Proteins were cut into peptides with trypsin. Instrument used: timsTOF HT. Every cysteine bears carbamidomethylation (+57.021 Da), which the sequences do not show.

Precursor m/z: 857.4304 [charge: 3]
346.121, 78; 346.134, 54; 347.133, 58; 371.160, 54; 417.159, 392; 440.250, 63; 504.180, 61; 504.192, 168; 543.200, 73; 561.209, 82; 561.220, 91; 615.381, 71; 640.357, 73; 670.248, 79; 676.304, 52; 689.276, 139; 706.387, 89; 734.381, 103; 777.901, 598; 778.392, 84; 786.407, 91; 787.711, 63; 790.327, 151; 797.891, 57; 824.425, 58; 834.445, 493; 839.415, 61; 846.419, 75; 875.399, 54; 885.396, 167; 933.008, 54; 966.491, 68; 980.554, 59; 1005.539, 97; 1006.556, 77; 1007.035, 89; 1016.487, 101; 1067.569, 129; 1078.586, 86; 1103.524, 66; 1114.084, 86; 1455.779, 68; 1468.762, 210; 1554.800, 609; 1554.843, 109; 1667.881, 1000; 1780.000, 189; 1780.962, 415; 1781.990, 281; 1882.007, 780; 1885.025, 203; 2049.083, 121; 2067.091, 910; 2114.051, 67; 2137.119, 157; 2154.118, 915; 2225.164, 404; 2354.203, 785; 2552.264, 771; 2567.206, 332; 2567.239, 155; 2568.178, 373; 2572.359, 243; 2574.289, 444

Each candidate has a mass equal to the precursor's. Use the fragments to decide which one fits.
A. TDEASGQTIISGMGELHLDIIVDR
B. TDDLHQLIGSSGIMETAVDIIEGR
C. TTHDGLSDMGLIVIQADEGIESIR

A fits best.

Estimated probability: 99%
Matched peaks: 346.121 is b3, 417.159 is b4, 504.192 is b5, 543.200 is b6-H2O, 561.220 is b6, 615.381 is y5, 640.357 is y11++, 689.276 is b7, 734.381 is y13++, 777.901 is y14++, 790.327 is b8, 834.445 is y15++, 885.396 is b9-H2O, 933.008 is y17-NH3++, 980.554 is y8, 1005.539 is y18++, 1016.487 is b10, 1103.524 is b11, 1554.800 is y14, 1667.881 is y15, 1780.962 is y16, 1882.007 is y17, 2049.083 is y19-H2O, 2067.091 is y19, 2137.119 is y20-NH3, 2154.118 is y20, 2225.164 is y21, 2354.203 is y22